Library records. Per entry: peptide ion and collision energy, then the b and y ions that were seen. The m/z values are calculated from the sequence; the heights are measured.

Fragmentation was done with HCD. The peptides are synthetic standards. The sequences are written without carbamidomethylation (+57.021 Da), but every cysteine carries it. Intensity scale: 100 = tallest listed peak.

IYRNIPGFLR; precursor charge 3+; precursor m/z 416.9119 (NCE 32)
175.119 25 y1
217.132 1 b3++
274.153 4 b4++
277.155 3 b2
288.203 6 y2
295.176 29 y5++
330.695 1 b5++
407.732 1 b7++
433.256 17 b3
435.271 12 y3
486.791 8 y8++
492.293 69 y4
547.299 70 b4
568.322 38 y9++
589.346 100 y5
660.383 16 b5
702.430 1 y6
757.436 1 b6
814.457 1 b7
816.473 2 y7
961.525 1 b8

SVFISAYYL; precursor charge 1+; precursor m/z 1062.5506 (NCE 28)
187.108 17 b2
295.165 24 y2
334.176 100 b3
447.260 33 b4
458.229 8 y3
529.266 2 y4
534.292 13 b5
605.329 34 b6
616.298 4 y5
729.382 3 y6
768.393 22 b7
931.456 8 b8

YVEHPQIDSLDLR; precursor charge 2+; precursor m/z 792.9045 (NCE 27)
175.119 4 y1
263.139 5 b2
288.203 77 y2
392.182 3 b3
528.788 8 y9++
529.241 39 b4
597.317 29 y10++
603.346 14 y5
626.293 1 b5
649.307 1 b11++
661.839 19 y11++
711.373 6 y12++
718.373 5 y6
754.352 3 b6
831.457 4 y7
867.436 3 b7
959.516 5 y8
982.463 10 b8
1056.568 100 y9
1193.627 6 y10
1297.606 39 b11
1322.670 4 y11
1410.690 1 b12

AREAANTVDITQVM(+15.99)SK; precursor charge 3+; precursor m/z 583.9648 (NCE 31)
147.113 20 y1
234.145 15 y2
357.680 33 b7++
381.180 22 y3
428.225 7 b4
480.249 23 y4
499.262 19 b5
608.307 27 y5
613.305 48 b6
709.355 73 y6
714.353 100 b7
813.421 17 b8
822.439 20 y7
928.448 63 b9
937.466 84 y8